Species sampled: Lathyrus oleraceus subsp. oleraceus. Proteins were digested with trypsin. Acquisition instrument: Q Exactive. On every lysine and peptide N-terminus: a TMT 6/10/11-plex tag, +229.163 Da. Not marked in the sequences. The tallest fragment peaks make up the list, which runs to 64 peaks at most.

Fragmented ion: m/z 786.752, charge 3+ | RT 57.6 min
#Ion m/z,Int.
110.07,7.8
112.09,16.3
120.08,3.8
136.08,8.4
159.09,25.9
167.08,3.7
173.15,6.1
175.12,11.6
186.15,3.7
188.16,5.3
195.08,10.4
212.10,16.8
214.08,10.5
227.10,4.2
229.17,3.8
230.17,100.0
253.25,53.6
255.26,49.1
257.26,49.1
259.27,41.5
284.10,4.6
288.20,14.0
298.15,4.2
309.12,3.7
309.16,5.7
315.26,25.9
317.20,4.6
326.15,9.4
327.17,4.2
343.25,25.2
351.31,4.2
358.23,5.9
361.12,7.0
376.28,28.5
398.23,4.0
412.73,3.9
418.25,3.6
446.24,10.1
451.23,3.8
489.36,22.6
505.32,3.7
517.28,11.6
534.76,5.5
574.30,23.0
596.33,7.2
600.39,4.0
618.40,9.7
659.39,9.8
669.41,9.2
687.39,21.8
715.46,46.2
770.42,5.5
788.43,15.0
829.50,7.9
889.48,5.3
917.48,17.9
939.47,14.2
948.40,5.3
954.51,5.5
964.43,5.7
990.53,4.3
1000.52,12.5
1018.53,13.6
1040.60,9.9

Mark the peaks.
[(376.28, "y1"), (489.36, "y2"), (618.40, "y3"), (715.46, "y4"), (358.23, "y4^2"), (829.50, "y5"), (1040.60, "y7"), (317.20, "b1"), (446.24, "b2"), (517.28, "b3"), (574.30, "b4"), (687.39, "b5"), (788.43, "b6"), (917.48, "b7"), (1018.53, "b8"), (600.39, "y3-H2O"), (770.42, "b6-H2O"), (1000.52, "b8-H2O"), (418.25, "a2"), (659.39, "a5"), (889.48, "a7"), (990.53, "a8"), (326.15, "int(NPN)"), (159.09, "immonium W"), (230.17, "intact tag")]

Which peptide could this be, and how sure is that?
SEAGLTETWNPNNPELK
Confidence: 99%

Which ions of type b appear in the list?
b1, b2, b3, b4, b5, b6, b7 and b8.

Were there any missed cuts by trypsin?
None present.

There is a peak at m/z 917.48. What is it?
At m/z 917.48: b7, corresponding to the first 7 residues (SEAGLTE), charge 1+.

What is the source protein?
Cupin type-1 domain-containing protein (KIW84_061513, A0A9D5A4J7, Pisum sativum), residues 37 to 53; the same sequence is also encoded elsewhere (other genes: 2).